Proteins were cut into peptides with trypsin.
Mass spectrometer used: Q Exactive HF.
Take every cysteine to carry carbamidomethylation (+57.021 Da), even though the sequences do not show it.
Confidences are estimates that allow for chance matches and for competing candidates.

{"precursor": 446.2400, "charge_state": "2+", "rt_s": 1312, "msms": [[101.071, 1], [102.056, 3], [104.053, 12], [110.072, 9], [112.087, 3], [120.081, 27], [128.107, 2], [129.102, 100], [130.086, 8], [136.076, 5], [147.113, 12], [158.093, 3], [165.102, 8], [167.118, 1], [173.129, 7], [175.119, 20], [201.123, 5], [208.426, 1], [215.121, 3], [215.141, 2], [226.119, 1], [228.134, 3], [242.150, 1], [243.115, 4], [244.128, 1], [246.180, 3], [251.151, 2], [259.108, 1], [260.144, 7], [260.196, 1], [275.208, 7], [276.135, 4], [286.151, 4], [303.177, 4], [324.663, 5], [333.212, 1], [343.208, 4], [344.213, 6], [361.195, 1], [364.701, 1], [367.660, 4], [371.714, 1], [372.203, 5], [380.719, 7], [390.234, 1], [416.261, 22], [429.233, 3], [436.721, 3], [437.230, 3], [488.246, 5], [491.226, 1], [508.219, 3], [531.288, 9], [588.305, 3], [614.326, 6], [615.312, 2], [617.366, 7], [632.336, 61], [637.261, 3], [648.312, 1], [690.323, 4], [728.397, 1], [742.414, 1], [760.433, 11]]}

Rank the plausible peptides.
MKTDIQR (prob. 0.99)

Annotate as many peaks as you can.
101.071,Q immonium
104.053,M immonium
112.087,R-NH3 immonium
158.093,y1-NH3
175.119,y1
243.115,b2-NH3
260.144,b2
286.151,y2-NH3
303.177,y2
371.714,y6-H2O^2+
372.203,y6-NH3^2+
380.719,y6^2+
416.261,y3
437.230,precursor-H2O^2+
531.288,y4
614.326,y5-H2O
615.312,y5-NH3
632.336,y5
742.414,y6-H2O
760.433,y6

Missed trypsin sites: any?
Missed sites: 1, after K2.